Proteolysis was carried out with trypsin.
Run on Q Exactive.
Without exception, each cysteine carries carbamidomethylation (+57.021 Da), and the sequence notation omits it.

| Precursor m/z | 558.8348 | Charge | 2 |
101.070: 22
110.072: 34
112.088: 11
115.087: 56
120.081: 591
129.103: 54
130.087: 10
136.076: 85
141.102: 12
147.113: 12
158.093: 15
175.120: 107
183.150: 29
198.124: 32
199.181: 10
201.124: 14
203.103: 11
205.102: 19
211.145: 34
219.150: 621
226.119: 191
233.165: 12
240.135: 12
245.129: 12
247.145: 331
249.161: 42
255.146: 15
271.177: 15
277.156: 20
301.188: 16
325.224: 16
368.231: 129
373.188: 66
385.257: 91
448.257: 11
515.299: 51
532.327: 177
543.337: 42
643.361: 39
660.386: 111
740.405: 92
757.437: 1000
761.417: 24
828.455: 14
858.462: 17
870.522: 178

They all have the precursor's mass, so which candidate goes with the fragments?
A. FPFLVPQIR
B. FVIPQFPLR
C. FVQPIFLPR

Best fit: B
For the b and y ions, the match counts are 2 for A, 7 for B and 5 for C.

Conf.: 0.99
Annotation: 757.437 (y6), 219.150 (a2), 120.081 (imm(F)), 247.145 (b2), 226.119 (PQ internal), 870.522 (y7), 532.327 (y4), 368.231 (y3-17), 660.386 (y5), 175.120 (y1), 740.405 (y6-17), 385.257 (y3), 373.188 (PQF internal), 515.299 (y4-17), 643.361 (y5-17), 211.145 (IP internal), 198.124 (PQ-28 internal), 183.150 (IP-28 internal), 101.070 (imm(Q)), 158.093 (y1-17), 271.177 (y2-17), 245.129 (FP internal), 112.088 (imm(R-17))